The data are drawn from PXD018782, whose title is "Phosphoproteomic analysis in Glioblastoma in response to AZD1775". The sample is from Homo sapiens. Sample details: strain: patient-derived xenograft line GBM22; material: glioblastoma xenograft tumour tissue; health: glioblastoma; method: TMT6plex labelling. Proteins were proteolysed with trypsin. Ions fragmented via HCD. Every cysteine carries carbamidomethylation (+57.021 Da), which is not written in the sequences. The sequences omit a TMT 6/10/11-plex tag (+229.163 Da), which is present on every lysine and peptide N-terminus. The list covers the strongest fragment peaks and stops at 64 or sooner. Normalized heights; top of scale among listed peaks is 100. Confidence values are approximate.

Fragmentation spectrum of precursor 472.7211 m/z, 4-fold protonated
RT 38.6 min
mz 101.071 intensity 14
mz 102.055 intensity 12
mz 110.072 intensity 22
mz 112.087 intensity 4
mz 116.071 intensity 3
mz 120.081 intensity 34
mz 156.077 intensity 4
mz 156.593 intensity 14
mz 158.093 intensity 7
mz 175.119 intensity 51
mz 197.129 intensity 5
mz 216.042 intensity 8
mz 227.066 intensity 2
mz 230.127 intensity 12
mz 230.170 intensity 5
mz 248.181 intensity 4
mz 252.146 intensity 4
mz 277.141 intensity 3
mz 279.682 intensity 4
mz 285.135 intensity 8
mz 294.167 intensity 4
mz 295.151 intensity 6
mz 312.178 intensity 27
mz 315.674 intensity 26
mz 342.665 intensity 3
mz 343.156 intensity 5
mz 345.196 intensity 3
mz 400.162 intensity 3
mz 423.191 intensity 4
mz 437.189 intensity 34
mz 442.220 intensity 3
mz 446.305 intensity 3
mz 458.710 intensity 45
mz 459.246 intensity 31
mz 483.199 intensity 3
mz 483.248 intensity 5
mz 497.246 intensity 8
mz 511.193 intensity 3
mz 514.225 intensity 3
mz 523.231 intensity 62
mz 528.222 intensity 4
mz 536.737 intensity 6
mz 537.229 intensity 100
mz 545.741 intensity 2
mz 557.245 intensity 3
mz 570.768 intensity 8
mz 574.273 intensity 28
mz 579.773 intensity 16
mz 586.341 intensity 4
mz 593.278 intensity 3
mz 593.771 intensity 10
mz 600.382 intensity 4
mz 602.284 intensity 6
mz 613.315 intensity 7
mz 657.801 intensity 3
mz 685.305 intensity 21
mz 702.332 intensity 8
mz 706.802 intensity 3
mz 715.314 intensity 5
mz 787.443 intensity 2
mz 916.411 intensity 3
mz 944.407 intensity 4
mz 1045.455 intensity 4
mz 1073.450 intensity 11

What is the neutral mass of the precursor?
First m/z − 1.00728, then × 4: 1886.855 Da.

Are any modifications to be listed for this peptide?
Yes, it bears phosphorylation on Y4.

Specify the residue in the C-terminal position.
Arginine [R].

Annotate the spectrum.
y1 = 175.119, y2 = 312.178, y2 2+ = 156.593, y3 = 459.246, y3 2+ = 230.127, y4 = 574.273, y5 = 702.332, b3 2+ = 315.674, b4 2+ = 437.189, b5 = 944.407, b6 = 1073.450, b6 2+ = 537.229, b7 2+ = 593.771, b8 2+ = 657.801, b9 2+ = 715.314, y1-NH3 = 158.093, y2-H2O = 294.167, y2-NH3 = 295.151, y3-NH3 = 442.220, y4-NH3 = 557.245, y5-NH3 = 685.305, y5-H2O 2+ = 342.665, y5-NH3 2+ = 343.156, b3-NH3 = 613.315, b6-H2O 2+ = 528.222, b9-NH3 2+ = 706.802, a5 = 916.411, a6 = 1045.455, int FH = 285.135, int DFH = 400.162, Q immonium = 101.071, E immonium = 102.055, H immonium = 110.072, R-NH3 immonium = 112.087, F immonium = 120.081, Y(ph) immonium = 216.042, cleaved tag = 230.170

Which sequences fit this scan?
ERDY[Phospho]AEIQDFHR
Probability: 0.99

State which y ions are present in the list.
y1, y2, y3, y4 and y5.